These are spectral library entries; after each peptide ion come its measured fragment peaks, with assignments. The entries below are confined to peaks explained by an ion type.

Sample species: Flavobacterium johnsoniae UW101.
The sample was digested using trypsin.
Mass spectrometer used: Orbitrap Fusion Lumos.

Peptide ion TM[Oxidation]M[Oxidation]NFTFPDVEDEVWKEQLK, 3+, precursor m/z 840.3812
159.091,17 imm(W)
185.091,23 b2-CH4SO
213.086,100 PD internal
221.127,32 FT-CO internal
231.079,20 b2-H2O
249.089,48 b2
249.123,18 FT internal
260.196,14 y2
262.084,34 M[Oxidation]N internal
262.117,17 NF internal
312.155,34 PDV internal
315.180,21 WK internal
332.127,15 b3-CH4SO
344.144,17 DVE internal
371.227,17 y3-NH3
388.254,21 y3
409.152,23 M[Oxidation]NF internal
441.196,30 PDVE internal
499.285,35 y4-H2O
510.165,16 b4
517.295,38 y4
556.222,32 PDVED internal
645.390,49 y5
685.260,15 PDVEDE internal
807.902,58 y13++
831.466,97 y6
930.538,33 y7
1059.578,27 y8
1174.602,34 y9
1303.646,38 y10
1402.719,24 y11
1614.785,50 y13
Probability correct: 0.99

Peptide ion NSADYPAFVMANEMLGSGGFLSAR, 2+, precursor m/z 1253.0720
169.096,26 PA internal
175.118,20 y1
202.081,39 b2
246.155,11 y2
255.107,9 b3-H2O
256.092,16 b3-NH3
273.118,14 b3
274.102,20 SAD internal
316.164,51 PAF internal
333.187,14 y3
370.134,19 b4-H2O
371.118,16 b4-NH3
388.145,54 b4
415.232,23 PAFV internal
446.270,11 y4
546.271,10 PAFVM internal
593.337,11 y5
650.358,15 y6
707.380,20 y7
794.411,19 y8
851.432,66 y9
964.516,42 y10
1095.555,52 y11
1224.597,28 y12
1321.617,10 y13-NH3
1338.639,46 y13
1409.675,77 y14
1540.714,100 y15
1639.782,54 y16
1786.852,27 y17
1954.935,58 y19
Probability correct: 0.99

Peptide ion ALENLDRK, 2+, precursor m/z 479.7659
102.054,5 imm(E)
129.101,52 y1-H2O
130.085,7 y1-NH3
147.112,11 y1
157.133,100 a2
185.127,34 b2
215.138,7 LE-CO internal
226.081,4 EN-H2O internal
243.133,5 LE internal
244.091,3 EN internal
303.212,24 y2
378.701,16 y6-H2O++
387.707,10 y6++
418.238,13 y3
444.248,15 y7++
531.321,16 y4
628.338,8 y5-NH3
645.364,53 y5
756.394,17 y6-H2O
757.383,22 y6-NH3
774.404,93 y6
887.490,4 y7
Probability correct: 0.99

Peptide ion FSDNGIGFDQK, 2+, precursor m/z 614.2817
120.080,100 imm(F)
129.101,18 y1-H2O
130.085,6 y1-NH3
147.112,13 y1
207.112,27 a2
217.096,7 b2-H2O
235.107,10 b2
244.091,7 DQ internal
257.159,12 y2-H2O
258.143,26 y2-NH3
275.170,20 y2
285.155,5 NGI internal
287.099,5 DNG internal
320.122,7 GFD internal
322.139,5 a3
332.123,5 b3-H2O
390.196,16 y3
504.171,10 b5-NH3
521.196,6 b5
537.264,6 y4
594.285,56 y5
707.368,7 y6
764.390,18 y7
878.433,8 y8
976.434,9 y9-NH3
993.459,12 y9
1080.493,15 y10
Probability correct: 0.99

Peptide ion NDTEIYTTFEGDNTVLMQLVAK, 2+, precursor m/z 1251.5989
212.065,20 b2-H2O
213.085,16 TE-H2O internal
218.149,29 y2
230.076,81 b2
231.096,30 TE internal
242.148,11 QL internal
313.113,80 b3-H2O
317.217,22 y3
331.123,41 b3
344.180,29 TEI internal
346.123,16 DTE internal
373.189,32 LMQ internal
430.300,35 y4
432.172,16 a4
442.155,100 b4-H2O
460.165,77 b4
486.269,14 LMQL internal
541.332,11 y5-NH3
555.239,14 b5-H2O
558.357,22 y5
573.249,26 b5
689.398,41 y6
718.300,17 b6-H2O
736.315,12 b6
802.481,53 y7
1288.683,36 y12
1417.721,18 y13
1418.724,19 y13 13C
1564.791,16 y14
1929.964,12 y17
Probability correct: 0.99

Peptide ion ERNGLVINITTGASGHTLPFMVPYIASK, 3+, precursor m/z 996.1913
215.137,15 IT internal
233.127,25 PY-CO internal
234.143,32 y2
245.127,23 PF internal
261.122,44 PY internal
305.180,38 y3
374.205,29 PYI internal
376.167,31 PFM internal
418.263,19 y4
445.242,21 PYIA internal
475.234,20 PFMV internal
669.365,23 b6
678.378,100 y6
782.445,22 b7
810.920,23 b16++
811.422,29 b16++ 13C
852.440,46 b17-H2O++
861.444,32 b17++
896.486,48 b8
908.981,37 b18-H2O++
917.985,35 b18++
981.577,17 a9
1009.570,25 b9
1031.538,15 b20-NH3++
1040.046,19 b20++
1105.565,21 b21++
1110.617,15 b10
1152.604,41 y10
1311.725,17 a13
1339.724,21 b13
1426.755,19 b14
1455.778,16 a15
1483.774,57 b15
Probability correct: 0.98